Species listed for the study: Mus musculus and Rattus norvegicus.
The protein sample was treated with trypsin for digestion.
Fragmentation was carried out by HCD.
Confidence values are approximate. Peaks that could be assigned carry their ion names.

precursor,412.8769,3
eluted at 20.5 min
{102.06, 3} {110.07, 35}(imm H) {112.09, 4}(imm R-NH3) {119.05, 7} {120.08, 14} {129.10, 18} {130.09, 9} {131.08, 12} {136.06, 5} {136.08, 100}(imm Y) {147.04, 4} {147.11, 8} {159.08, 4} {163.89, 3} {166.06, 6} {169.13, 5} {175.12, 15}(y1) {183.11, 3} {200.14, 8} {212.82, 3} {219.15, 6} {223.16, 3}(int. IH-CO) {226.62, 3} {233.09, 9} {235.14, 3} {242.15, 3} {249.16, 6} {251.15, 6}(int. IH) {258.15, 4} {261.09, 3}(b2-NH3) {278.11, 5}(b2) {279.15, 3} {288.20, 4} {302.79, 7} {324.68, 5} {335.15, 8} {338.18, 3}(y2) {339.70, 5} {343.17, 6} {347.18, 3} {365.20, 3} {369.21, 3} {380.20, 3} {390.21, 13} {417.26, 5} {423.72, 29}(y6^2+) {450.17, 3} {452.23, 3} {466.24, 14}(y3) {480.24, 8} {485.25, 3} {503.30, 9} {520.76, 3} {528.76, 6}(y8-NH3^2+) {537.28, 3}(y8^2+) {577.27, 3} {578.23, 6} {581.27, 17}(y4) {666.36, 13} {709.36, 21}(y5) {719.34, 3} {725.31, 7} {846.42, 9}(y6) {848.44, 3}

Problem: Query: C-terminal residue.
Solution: R, arginine.

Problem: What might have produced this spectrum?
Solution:
1. YNIHKDQYR (prob. 0.99)